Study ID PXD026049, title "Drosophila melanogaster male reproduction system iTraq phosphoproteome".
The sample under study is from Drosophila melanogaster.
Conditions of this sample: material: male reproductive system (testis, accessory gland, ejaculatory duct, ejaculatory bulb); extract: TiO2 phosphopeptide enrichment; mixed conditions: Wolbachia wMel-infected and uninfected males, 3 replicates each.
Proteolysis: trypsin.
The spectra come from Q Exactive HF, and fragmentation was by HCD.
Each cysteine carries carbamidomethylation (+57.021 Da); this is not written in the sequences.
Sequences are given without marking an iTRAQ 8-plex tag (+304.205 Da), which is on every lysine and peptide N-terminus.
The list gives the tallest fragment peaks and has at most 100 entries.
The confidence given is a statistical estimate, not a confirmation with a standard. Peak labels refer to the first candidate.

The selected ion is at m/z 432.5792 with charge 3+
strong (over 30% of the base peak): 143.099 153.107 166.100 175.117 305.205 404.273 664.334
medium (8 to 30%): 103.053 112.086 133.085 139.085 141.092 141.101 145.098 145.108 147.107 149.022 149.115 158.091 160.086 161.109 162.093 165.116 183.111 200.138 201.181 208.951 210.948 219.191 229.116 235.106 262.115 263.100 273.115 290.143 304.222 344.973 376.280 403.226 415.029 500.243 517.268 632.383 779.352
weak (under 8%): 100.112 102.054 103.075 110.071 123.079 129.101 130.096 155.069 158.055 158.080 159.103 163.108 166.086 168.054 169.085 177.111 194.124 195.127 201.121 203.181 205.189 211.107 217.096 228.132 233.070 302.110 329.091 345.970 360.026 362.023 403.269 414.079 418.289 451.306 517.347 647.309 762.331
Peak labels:
* 404.273 = b1
* 175.117 = y1
* 664.334 = y5
* 517.268 = y4
* 403.226 = y3
* 376.280 = a1
* 290.143 = y2
* 632.383 = b3
* 158.091 = y1-NH3
* 500.243 = y4-NH3
* 112.086 = imm(R-NH3)
* 273.115 = y2-NH3
* 647.309 = y5-NH3
* 762.331 = y6-NH3
Proposed sequence: VIDFNLDR (99%)
Modifications: only the fixed ones; Formula: C51[13C]7H94N15[15N]O17; Backbone bonds with an ion: 6 of 7; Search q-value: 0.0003; Protein match: Protein disulfide-isomerase (Pdi, P54399); Position in protein: 453-460; Order taken from the database: I2-D3